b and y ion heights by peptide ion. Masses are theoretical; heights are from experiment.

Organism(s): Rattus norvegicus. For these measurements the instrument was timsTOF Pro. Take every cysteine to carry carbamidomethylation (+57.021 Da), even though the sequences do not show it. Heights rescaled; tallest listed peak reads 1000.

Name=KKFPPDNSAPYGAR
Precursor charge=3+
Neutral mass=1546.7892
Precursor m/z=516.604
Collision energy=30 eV
303.178 = 394 (y3)
404.266 = 412 (b3)
457.740 = 685 (b8^2)
466.241 = 467 (y4)
501.318 = 115 (b4)
563.294 = 1000 (y5)
572.773 = 388 (y11^2)
598.371 = 430 (b5)
634.331 = 309 (y6)
713.398 = 358 (b6)
721.363 = 770 (y7)
827.441 = 327 (b7)
835.406 = 418 (y8)
914.473 = 303 (b8)
950.433 = 400 (y9)
985.510 = 370 (b9)

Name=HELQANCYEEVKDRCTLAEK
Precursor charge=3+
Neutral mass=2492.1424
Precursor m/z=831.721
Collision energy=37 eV
347.193 = 714 (y3)
508.251 = 810 (b4)
693.331 = 548 (b6)
853.362 = 238 (b7)
1057.486 = 369 (y17^2)
1109.504 = 1000 (b18^2)
1114.028 = 869 (y18^2)
1174.026 = 262 (b19^2)
1274.511 = 631 (b10)

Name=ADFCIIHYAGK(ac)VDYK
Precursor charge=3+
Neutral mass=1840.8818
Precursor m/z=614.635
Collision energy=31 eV
310.176 = 289 (y2)
425.203 = 483 (y3)
493.253 = 406 (y8^2)
494.170 = 328 (b4)
524.271 = 600 (y4)
561.783 = 406 (y9^2)
607.254 = 317 (b5)
618.325 = 278 (y10^2)
674.867 = 300 (y11^2)
694.377 = 311 (y5)
751.398 = 450 (y6)
754.882 = 1000 (y12^2)
822.436 = 417 (y7)
828.416 = 428 (y13^2)
885.930 = 528 (y14^2)
985.499 = 322 (y8)
1122.558 = 56 (y9)

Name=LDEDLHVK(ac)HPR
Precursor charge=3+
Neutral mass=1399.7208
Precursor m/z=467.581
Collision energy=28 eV
272.172 = 183 (y2)
408.235 = 131 (y6^2)
409.231 = 179 (y3)
464.777 = 140 (y7^2)
473.188 = 138 (b4)
522.291 = 190 (y8^2)
579.336 = 229 (y4)
586.812 = 367 (y9^2)
644.326 = 1000 (y10^2)
678.405 = 186 (y5)
723.331 = 65 (b6)
815.464 = 212 (y6)
928.548 = 129 (y7)
1043.574 = 164 (y8)

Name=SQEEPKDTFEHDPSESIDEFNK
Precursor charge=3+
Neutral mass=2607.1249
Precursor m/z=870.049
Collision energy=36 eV
345.140 = 667 (b3)
408.224 = 258 (y3)
537.267 = 97 (y4)
652.294 = 140 (y5)
664.791 = 764 (b11^2)
699.331 = 247 (b6)
709.315 = 709 (y12^2)
722.305 = 1000 (b12^2)
852.410 = 548 (y7)
897.894 = 839 (y15^2)
922.384 = 753 (b16^2)
1036.440 = 850 (b18^2)
1067.982 = 527 (y18^2)
1068.484 = 591 (y9)
1197.024 = 946 (y20^2)
1280.564 = 398 (y11)

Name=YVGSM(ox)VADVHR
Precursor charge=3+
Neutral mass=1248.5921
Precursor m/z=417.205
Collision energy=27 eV
263.139 = 468 (b2)
411.246 = 525 (y3)
465.727 = 690 (y8^2)
526.273 = 655 (y4)
554.228 = 288 (b5)
597.310 = 1000 (y5)
696.379 = 633 (y6)

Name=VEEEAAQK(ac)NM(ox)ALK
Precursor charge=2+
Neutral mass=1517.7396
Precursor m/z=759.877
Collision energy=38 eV
260.197 = 462 (y2)
331.234 = 597 (y3)
358.161 = 275 (b3)
478.269 = 392 (y4)
487.203 = 339 (b4)
558.241 = 497 (b5)
592.312 = 1000 (y5)
629.278 = 363 (b6)
757.336 = 456 (b7)
762.418 = 900 (y6)
890.476 = 579 (y7)
927.442 = 339 (b8)
961.514 = 462 (y8)
1032.551 = 386 (y9)
1161.593 = 199 (y10)
1188.520 = 58 (b10)
1259.557 = 287 (b11)
1290.636 = 228 (y11)
1419.678 = 129 (y12)

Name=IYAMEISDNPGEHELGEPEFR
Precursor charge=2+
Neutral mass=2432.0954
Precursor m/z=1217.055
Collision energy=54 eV
548.283 = 1000 (y4)
608.275 = 175 (b5)
677.325 = 857 (y5)
721.359 = 333 (b6)
734.347 = 841 (y6)
1113.532 = 508 (y9)

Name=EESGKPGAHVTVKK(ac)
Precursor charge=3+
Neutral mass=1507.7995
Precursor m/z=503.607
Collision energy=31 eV
259.092 = 697 (b2)
266.124 = 558 (b5^2)
317.218 = 630 (y2)
377.235 = 764 (y6^2)
416.287 = 146 (y3)
441.264 = 321 (y8^2)
489.790 = 1000 (y9^2)
517.334 = 563 (y4)
547.267 = 388 (b11^2)
553.838 = 509 (y10^2)
582.348 = 794 (y11^2)
616.403 = 794 (y5)
625.864 = 582 (y12^2)
690.386 = 606 (y13^2)
753.462 = 824 (y6)
824.499 = 242 (y7)
881.520 = 376 (y8)
893.411 = 55 (b9)
978.573 = 267 (y9)
1163.690 = 218 (y11)
1192.596 = 485 (b12)

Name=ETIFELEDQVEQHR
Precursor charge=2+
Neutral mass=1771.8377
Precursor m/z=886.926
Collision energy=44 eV
440.236 = 1000 (y3)
569.279 = 311 (y4)
620.293 = 642 (b5)
733.377 = 812 (b6)
862.419 = 236 (b7)
911.433 = 632 (y7)
1040.476 = 217 (y8)
1153.560 = 557 (y9)
1282.602 = 302 (y10)
1333.616 = 340 (b11)
1461.674 = 311 (b12)
1542.755 = 170 (y12)

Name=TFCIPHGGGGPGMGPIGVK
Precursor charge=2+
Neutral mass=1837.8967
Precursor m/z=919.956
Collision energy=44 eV
409.154 = 872 (b3)
522.238 = 814 (b4)
701.401 = 486 (y7)
756.350 = 857 (b6)
758.423 = 757 (y8)
855.476 = 1000 (y9)
870.393 = 843 (b8)
1081.488 = 814 (b11)
1083.562 = 157 (y13)
1317.673 = 786 (y15)
1692.798 = 314 (b18)